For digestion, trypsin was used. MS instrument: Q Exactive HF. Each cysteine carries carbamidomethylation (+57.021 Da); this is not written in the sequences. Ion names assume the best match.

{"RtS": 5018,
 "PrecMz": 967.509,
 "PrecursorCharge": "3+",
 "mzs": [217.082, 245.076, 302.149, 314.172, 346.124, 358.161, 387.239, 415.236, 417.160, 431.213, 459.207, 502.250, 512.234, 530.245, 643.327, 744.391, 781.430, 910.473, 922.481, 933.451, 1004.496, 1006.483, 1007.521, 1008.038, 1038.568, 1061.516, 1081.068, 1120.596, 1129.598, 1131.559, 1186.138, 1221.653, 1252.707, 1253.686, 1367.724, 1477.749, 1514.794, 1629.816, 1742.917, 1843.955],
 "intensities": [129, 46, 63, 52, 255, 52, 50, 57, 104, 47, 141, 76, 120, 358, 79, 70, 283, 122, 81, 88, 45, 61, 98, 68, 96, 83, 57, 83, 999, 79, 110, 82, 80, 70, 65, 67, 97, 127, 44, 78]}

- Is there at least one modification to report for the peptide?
  No, none.

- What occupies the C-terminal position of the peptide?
  Arginine, R.

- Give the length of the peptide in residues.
  26 residues in total.

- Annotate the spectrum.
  [(781.430, "y7"), (910.473, "y8 +E"), (1038.568, "y9 +K"), (1252.707, "y11 +TL"), (1367.724, "y12 +D"), (1514.794, "y13 +F"), (1629.816, "y14 +D"), (1742.917, "y15 +I"), (1843.955, "y16 +T"), (922.481, "y16^2+"), (1081.068, "y19^2+ +FGI"), (1129.598, "y20^2+ +P"), (1186.138, "y21^2+ +I"), (1221.653, "y22^2+ +A"), (217.082, "b2 +TD"), (346.124, "b3 +E"), (459.207, "b4 +I"), (530.245, "b5 +A"), (643.327, "b6 +I"), (1120.596, "y20-H2O^2+"), (512.234, "b5-H2O"), (1253.686, "b12-H2O"), (431.213, "a4"), (502.250, "a5"), (245.076, "internal DE"), (302.149, "internal PFG"), (314.172, "internal EIA"), (358.161, "internal DEI"), (415.236, "internal IPFG")]

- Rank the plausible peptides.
  TDEIAIPFGITIDFDTLKEPHSATLR
Estimated probability: 99%

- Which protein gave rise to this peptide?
  Glycine--tRNA ligase (100123216, A0A7M7GBT4), residues 665 to 690.

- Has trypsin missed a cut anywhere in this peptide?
  The enzyme failed to cut after K18, giving a count of 1.

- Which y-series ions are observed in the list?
  y7, y8, y9, y11, y12, y13, y14, y15, y16, y19, y20, y21 and y22.